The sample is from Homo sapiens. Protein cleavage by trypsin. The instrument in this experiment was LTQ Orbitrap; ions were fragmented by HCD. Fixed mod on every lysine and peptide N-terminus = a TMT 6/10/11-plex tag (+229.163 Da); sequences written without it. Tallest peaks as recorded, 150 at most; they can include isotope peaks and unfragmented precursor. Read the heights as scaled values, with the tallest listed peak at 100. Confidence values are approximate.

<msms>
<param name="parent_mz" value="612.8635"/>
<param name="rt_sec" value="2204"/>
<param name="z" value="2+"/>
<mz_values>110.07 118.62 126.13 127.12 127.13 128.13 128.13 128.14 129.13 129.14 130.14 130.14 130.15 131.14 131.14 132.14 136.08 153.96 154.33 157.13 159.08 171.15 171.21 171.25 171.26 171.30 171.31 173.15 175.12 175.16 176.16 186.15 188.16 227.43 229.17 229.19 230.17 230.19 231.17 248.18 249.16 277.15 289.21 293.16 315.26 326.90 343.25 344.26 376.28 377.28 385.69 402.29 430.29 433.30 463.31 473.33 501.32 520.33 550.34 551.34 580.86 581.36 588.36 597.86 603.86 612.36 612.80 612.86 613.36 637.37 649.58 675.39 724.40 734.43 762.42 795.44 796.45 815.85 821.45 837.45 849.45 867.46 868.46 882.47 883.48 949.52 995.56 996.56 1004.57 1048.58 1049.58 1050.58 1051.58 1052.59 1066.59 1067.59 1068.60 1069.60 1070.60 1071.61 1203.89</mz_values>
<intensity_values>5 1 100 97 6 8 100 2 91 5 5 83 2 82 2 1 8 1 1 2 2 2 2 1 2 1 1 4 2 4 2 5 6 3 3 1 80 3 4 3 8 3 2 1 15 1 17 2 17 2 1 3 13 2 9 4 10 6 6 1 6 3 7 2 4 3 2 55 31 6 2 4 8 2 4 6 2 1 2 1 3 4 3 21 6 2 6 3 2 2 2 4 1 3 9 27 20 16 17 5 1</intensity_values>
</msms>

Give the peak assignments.
126.13 -> tag reporter | 128.13 -> tag reporter | 127.12 -> tag reporter | 129.13 -> tag reporter | 130.14 -> tag reporter | 131.14 -> tag reporter | 230.17 -> cleaved tag | 612.86 -> prec^2 | 613.36 -> prec^2 M+1 | 882.47 -> y7 | 376.28 -> y1 | 343.25 -> b1 | 315.26 -> a1 | 430.29 -> b2 | 501.32 -> b3 | 463.31 -> y2 | 128.13 -> tag reporter | 724.40 -> y5 | 588.36 -> b4 | 637.37 -> y4 | 795.44 -> y6 | 127.13 -> tag reporter | 550.34 -> y3 | 883.48 -> y7 M+1 | 129.14 -> tag reporter | 130.14 -> tag reporter | 473.33 -> a3 | 762.42 -> b6 | 231.17 -> cleaved tag M+1 | 675.39 -> b5 | 603.86 -> prec-18^2 | 402.29 -> a2 | 849.45 -> b7 | 796.45 -> y6 M+1 | 128.14 -> tag reporter | 131.14 -> tag reporter | 130.15 -> tag reporter | 377.28 -> y1 M+1 | 734.43 -> a6 | 344.26 -> b1 M+1 | 551.34 -> y3 M+1 | 132.14 -> tag reporter M+1

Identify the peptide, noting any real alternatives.
LSASSSSK, 0.99

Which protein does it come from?
Protein Jumonji (JARID2, Q92833), residues 1233 to 1240.

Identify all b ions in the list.
b1, b2, b3, b4, b5, b6 and b7.